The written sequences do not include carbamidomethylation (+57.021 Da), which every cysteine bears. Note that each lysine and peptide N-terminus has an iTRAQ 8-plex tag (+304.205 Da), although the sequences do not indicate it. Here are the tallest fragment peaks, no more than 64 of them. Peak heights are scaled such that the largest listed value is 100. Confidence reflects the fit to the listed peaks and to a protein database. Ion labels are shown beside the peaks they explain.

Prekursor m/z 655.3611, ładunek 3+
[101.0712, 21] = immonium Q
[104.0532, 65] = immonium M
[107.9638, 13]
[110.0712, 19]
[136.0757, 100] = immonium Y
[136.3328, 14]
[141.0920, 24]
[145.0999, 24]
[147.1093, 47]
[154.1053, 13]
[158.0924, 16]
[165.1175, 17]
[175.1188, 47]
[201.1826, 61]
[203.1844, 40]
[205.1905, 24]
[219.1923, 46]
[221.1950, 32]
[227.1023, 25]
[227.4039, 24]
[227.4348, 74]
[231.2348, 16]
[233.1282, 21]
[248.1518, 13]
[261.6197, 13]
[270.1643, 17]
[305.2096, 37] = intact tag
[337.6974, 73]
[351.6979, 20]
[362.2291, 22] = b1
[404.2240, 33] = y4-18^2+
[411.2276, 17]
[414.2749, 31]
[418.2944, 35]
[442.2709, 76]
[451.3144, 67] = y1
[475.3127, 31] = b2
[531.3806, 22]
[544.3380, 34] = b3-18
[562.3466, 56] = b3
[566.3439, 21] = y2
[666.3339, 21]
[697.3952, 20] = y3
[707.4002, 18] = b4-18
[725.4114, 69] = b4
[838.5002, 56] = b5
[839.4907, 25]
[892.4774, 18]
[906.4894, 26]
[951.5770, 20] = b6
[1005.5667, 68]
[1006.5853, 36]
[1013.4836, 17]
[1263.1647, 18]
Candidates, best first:
#1 GISYLLMGQMDK	0.99
Chemical formula: C73[13C]14H146N20[15N]2O24S2 | Matched intensity: 37% | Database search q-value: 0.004 | Observed mass: 1963.061 Da

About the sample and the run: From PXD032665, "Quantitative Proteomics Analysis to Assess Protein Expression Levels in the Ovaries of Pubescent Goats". The sample comes from Capra hircus. Conditions of this sample: strain: Anhui white goat; material: ovary; itraq mix: prepubertal and pubertal ovaries. Digestion enzyme: trypsin. Instrument = Q Exactive HF.